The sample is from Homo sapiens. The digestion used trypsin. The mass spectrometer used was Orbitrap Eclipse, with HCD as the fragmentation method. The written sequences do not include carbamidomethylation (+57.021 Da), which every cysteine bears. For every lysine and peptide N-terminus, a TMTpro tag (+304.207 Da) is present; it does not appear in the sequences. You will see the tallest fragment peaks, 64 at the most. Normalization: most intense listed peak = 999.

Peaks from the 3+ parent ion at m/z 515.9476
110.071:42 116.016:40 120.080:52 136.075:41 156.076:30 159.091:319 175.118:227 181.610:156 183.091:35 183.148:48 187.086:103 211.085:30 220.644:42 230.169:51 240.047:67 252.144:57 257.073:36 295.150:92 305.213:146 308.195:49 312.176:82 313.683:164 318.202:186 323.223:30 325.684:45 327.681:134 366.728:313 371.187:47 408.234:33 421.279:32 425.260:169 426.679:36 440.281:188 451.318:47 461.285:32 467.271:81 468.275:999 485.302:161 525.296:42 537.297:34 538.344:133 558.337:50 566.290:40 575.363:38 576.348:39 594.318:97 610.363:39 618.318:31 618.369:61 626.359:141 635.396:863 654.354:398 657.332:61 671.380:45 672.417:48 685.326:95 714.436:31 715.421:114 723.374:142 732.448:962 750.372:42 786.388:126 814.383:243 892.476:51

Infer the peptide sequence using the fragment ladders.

The neutral mass calculated from the precursor m/z 515.9476 and charge 3+ is 1544.821 Da.

y series, reading in from the C-terminus, initial value water plus a proton (19.018):
y1 175.118: +156.100 = R
y2 312.176: +137.058 = H
y3 425.260: +113.084 = L/I
y4 538.344: +113.084 = L/I
y5 635.396: +97.052 = P
y6 732.448: +97.052 = P
y7 892.476: +160.028 = C(+57.02)
Mass difference, last y ion to MH+: 653.35 = maybe W + Y, after taking off the terminal +304.21; order not shown

From the N-terminus, the b series, with one proton (1.007) as its origin:
b1 468.275: +467.268 = Y with the terminal +304.21
b2 654.354: +186.079 = W
b3 814.383: +160.029 = C(+57.02)

YWCPPLLHR, calculated mass 1544.825 Da, is the peptide that was matched. Telling L from I takes more than these masses.

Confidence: firm
Fragment annotation:
- b1, 468.275
- y6, 732.448
- y5, 635.396
- b2, 654.354
- immonium W, 159.091
- y6^2, 366.728
- b3, 814.383
- y1, 175.118
- a1, 440.281
- y5^2, 318.202
- y3, 425.260
- intact tag, 305.213
- a2, 626.359
- y4, 538.344
- a3, 786.388
- y6-17, 715.421
- y2-17, 295.150
- y2, 312.176
- y5-17, 618.369
- y7, 892.476
- PPLLH internal, 558.337
- PPL internal, 308.195
- immonium H, 110.071
- immonium Y, 136.075
- y3-17, 408.234
- PPLL internal, 421.279
- PLLH internal, 461.285